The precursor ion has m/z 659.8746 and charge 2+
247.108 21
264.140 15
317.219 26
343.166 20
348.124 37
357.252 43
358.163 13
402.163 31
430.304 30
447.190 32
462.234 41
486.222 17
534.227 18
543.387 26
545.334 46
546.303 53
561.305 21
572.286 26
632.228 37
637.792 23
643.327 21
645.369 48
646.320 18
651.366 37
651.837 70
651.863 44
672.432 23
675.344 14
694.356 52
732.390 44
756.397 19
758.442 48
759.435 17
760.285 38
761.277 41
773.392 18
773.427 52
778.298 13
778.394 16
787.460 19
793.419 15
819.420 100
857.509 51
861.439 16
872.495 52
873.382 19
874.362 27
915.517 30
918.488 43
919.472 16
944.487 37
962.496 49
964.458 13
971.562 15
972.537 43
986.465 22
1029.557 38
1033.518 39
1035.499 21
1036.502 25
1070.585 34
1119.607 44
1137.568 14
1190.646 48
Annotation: 357.252 is y3; 545.334 is y5; 758.442 is y7; 857.509 is y8; 972.537 is y9; 1119.607 is y10; 1190.646 is y11; 462.234 is b4; 561.305 is b5; 675.344 is b6; 861.439 is b8; 962.496 is b9; 756.397 is b7-H2O; 944.487 is b9-H2O; 651.366 is parent-NH3++; 651.863 is parent-NH3++ isotope
Best candidate: KAFDVNVSTPIK, probability 0.99
Calculated monoisotopic mass: 1317.7293 Da
Matched intensity: 29%
Cleavages seen: 9 of 11
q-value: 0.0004
Probably co-isolated: GLLAADESTGSIGK, 2+, precursor 659.85. Ions: 317.219 is y3; 778.394 is y8; 964.458 is y10; 1035.499 is y11

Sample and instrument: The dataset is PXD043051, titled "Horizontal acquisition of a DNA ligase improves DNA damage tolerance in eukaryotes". The biological material was derived from Adineta vaga. Sample conditions: material: whole animal soluble protein extract. Digestion enzyme: trypsin. The spectra were recorded on timsTOF Pro.